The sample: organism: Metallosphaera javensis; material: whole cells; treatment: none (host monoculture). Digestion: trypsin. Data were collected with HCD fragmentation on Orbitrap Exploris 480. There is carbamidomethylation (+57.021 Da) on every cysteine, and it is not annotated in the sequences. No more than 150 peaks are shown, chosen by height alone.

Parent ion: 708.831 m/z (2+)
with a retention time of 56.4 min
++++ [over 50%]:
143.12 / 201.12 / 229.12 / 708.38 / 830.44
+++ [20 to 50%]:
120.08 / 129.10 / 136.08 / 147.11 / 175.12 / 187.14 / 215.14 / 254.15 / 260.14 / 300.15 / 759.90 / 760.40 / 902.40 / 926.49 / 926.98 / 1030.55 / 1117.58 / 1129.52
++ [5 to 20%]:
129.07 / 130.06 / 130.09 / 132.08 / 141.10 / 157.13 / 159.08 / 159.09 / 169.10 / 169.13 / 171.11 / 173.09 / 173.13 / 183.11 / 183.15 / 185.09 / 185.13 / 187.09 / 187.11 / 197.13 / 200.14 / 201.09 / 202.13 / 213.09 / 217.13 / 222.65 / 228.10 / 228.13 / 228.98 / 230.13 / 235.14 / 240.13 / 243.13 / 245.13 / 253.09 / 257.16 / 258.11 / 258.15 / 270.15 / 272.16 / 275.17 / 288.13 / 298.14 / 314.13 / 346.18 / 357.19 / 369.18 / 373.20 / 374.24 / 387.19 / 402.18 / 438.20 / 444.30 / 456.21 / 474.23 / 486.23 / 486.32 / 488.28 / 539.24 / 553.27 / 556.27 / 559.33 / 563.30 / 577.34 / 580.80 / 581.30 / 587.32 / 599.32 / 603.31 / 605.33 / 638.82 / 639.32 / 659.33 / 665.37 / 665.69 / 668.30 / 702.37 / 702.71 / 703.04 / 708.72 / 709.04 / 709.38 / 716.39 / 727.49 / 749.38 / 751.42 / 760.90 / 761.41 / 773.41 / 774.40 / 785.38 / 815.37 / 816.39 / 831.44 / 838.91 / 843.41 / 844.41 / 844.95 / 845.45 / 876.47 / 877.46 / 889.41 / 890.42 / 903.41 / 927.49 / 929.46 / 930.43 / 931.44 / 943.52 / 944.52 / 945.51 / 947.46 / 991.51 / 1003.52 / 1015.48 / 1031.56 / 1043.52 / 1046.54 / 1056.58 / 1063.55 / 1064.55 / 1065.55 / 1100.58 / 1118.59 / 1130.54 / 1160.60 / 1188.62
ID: TWNISFDNYTR
Probability correct: 0.95
Could also be: nothing close
Molecular formula: C64H89N17O20
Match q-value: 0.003
Measured neutral mass: 1415.647 Da
Order taken from the database: T1-W2, N8-T10
Fragment matches: 120.08 is F immonium | 136.08 is Y immonium | 159.09 is W immonium | 175.12 is y1 | 260.14 is a2 | 288.13 is b2 | 402.18 is b3 | 553.27 is y4 | 668.30 is y5 | 815.37 is y6 | 902.40 is y7 | 903.41 is y7 isotope | 1015.48 is y8 | 1129.52 is y9